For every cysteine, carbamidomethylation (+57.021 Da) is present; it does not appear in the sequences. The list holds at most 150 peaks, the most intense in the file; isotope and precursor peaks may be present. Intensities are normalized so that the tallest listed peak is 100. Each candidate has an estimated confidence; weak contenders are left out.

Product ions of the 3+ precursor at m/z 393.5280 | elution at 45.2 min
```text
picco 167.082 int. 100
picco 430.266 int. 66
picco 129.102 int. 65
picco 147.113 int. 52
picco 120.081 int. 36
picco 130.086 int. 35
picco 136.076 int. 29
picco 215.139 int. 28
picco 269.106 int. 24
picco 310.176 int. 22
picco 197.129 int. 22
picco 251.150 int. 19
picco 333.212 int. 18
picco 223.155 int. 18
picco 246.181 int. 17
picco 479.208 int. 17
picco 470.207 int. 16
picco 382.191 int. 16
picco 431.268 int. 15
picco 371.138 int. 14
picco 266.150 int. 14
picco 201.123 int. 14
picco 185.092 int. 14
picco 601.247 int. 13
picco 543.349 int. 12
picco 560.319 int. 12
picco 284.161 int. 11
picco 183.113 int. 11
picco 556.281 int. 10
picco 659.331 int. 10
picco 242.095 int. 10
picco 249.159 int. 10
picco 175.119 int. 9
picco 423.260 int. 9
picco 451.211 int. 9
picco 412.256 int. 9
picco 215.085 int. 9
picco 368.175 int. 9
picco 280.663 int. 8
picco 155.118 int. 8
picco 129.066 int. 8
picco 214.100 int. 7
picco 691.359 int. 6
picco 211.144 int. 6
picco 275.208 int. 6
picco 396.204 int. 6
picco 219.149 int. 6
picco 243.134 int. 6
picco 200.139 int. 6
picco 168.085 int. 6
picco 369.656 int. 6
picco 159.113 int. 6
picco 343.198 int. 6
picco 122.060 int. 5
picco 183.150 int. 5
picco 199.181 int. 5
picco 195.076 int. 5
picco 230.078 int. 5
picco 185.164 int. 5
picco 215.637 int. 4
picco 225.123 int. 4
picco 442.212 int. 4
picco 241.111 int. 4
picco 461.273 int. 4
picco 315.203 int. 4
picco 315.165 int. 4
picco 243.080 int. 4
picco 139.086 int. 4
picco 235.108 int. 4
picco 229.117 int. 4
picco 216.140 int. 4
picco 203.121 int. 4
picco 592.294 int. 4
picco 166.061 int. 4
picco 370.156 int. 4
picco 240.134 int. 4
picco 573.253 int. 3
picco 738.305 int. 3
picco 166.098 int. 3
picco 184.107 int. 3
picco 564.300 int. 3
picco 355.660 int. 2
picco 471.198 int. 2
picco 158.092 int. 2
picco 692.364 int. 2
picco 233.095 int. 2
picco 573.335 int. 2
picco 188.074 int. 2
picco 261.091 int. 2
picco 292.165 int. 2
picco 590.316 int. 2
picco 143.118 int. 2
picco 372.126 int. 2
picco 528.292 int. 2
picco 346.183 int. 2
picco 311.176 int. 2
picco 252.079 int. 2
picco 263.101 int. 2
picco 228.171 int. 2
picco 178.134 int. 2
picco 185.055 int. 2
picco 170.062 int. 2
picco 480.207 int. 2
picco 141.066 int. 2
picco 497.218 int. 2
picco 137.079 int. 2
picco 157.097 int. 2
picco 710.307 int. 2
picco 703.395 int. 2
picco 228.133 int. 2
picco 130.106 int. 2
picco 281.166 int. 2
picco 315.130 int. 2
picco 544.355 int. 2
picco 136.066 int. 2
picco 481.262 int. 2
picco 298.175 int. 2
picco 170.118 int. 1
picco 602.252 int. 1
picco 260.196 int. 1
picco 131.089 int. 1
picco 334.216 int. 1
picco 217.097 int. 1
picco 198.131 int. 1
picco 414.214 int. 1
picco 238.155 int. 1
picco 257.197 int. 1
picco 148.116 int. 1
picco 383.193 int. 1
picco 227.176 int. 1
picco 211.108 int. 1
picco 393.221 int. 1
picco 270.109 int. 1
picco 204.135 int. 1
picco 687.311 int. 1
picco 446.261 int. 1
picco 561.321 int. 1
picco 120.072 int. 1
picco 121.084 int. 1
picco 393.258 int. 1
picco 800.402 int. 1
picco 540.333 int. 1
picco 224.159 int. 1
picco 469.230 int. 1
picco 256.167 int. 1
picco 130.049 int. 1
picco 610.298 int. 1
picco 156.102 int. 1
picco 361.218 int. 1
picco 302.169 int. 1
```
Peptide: QMEVMHIYK
Probability: 99%
PTMs: none
Precursor mass error: -0.2 ppm
Backbone bonds with an ion: 5 of 8
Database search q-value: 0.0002
Taxon: Treponema denticola
Ion assignments: [(129.102, "y1-18"), (130.086, "y1-17"), (130.106, "y1-18 13C"), (131.089, "y1-17 13C"), (136.076, "Imm-Y"), (137.079, "Imm-Y 13C"), (147.113, "y1"), (148.116, "y1 13C"), (242.095, "b2-18"), (243.080, "b2-17"), (280.663, "y4(2+)"), (281.166, "y4(2+) 13C"), (292.165, "y2-18"), (310.176, "y2"), (346.183, "y5(2+)"), (368.175, "int VMH"), (369.656, "b6-18(2+)"), (370.156, "b6-18(2+) 13C"), (371.138, "b3-18"), (372.126, "b3-17"), (382.191, "int MHI"), (383.193, "int MHI 13C"), (414.214, "int HIY"), (423.260, "y3"), (470.207, "b4-18"), (481.262, "int VMHI"), (497.218, "int EVMH"), (560.319, "y4"), (561.321, "y4 13C"), (601.247, "b5-18"), (602.252, "b5-18 13C"), (691.359, "y5"), (692.364, "y5 13C"), (738.305, "b6-18")]

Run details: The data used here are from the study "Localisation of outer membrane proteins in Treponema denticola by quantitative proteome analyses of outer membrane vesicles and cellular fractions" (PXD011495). The sample material stems from Treponema denticola ATCC 35405. Recorded for this sample: strain: ATCC 35405. Cleaved with trypsin. Run on Q Exactive.